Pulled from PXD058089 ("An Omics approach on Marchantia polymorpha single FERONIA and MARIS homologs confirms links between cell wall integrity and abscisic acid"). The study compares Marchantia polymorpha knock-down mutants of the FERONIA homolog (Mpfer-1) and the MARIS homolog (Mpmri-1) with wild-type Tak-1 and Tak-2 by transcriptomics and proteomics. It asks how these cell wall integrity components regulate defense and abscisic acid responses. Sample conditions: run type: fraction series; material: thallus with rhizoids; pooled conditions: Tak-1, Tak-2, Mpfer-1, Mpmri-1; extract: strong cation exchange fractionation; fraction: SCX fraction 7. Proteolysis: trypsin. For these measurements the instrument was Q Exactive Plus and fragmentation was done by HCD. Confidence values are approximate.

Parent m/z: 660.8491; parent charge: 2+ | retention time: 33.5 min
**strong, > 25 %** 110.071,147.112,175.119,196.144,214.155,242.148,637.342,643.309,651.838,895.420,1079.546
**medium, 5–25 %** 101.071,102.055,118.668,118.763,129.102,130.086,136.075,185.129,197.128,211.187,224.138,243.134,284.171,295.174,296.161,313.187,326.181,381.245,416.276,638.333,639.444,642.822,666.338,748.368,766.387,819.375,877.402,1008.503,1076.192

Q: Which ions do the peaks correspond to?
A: 214.155 = a2, 637.342 = y5, 1079.546 = y9, 651.838 = prec-H2O(2+), 895.420 = y7, 242.148 = b2, 147.112 = y1, 110.071 = imm. H, 313.187 = b3, 224.138 = b2-H2O, 1008.503 = y8, 766.387 = y6, 129.102 = y1-H2O, 243.134 = internal LE, 666.338 = b6-H2O, 296.161 = b3-NH3, 102.055 = imm. E, 748.368 = y6-H2O, 101.071 = a1, 284.171 = y2, 130.086 = y1-NH3, 877.402 = y7-H2O, 295.174 = b3-H2O, 185.129 = internal IA

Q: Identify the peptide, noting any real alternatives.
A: QIALEEPQQHK, very strong